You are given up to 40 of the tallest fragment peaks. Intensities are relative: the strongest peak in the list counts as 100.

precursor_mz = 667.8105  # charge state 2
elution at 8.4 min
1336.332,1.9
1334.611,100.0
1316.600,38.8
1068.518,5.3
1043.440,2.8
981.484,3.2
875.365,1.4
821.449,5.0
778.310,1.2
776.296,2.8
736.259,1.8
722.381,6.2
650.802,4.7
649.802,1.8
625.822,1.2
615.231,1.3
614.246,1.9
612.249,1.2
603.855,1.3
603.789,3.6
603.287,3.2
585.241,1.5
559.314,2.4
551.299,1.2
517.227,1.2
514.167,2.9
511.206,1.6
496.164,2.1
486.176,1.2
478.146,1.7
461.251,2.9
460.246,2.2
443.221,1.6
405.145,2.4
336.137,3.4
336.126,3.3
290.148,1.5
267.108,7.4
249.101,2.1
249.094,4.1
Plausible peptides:
1. EHSC[Carbamidomethyl]VYVNAAGK (firm, 99%)
Mods: carbamidomethylation on C4; Calculated monoisotopic mass: 1333.6085 Da; Mass error: -1.5 ppm; Backbone bonds with an ion: 7 of 11; Source protein: Lipoprotein (Amuc_0997, B2UQU0); Position in protein: 139-150; Organism: Akkermansia muciniphila; Neutral mass: 1333.606 Da
Fragment ions: 249.101 [b2-18] | 267.108 [b2] | 336.126 [b3-18] | 443.221 [y5-17] | 460.246 [y5] | 486.176 [a4] | 496.164 [b4-18] | 514.167 [b4] | 559.314 [y6] | 603.287 [y11^2] | 603.789 [y11^2 M+1] | 722.381 [y7] | 776.296 [b6] | 821.449 [y8] | 875.365 [b7] | 981.484 [y9] | 1068.518 [y10] | 1334.611 [precursor]

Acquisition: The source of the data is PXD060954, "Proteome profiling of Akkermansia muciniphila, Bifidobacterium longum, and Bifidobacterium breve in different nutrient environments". Organism(s): Akkermansia muciniphila ATCC BAA-835. The sample: strain: ATCC BAA-835; treatment: monoculture; medium: BHI base medium; material: cell pellet; time: 24 h. Digestion was done with trypsin. Data acquired on timsTOF Pro.